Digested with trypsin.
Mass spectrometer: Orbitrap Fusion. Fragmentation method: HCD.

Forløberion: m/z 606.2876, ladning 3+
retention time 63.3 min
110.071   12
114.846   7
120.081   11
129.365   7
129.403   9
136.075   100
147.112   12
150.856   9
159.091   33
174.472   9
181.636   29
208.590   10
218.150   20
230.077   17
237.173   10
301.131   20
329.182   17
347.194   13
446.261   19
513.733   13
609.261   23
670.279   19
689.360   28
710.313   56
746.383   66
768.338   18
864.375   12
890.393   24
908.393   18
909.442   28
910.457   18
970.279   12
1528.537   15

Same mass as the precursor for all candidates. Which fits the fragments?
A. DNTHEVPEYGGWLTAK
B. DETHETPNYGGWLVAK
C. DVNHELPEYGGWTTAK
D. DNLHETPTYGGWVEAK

DNLHETPTYGGWVEAK (D). b and y ions with a match: 3 for A, 2 for B, 2 for C and 10 for D.

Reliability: 0.99
Identified fragments: imm H = 110.071 | imm Y = 136.075 | y1+ = 147.112 | imm W = 159.091 | y2+ = 218.150 | b2+ = 230.077 | int. GGW = 301.131 | y3-H2O+ = 329.182 | y3+ = 347.194 | y4+ = 446.261 | b5+ = 609.261 | y6+ = 689.360 | b6+ = 710.313 | y7+ = 746.383 | b8-H2O+ = 890.393 | y8+ = 909.442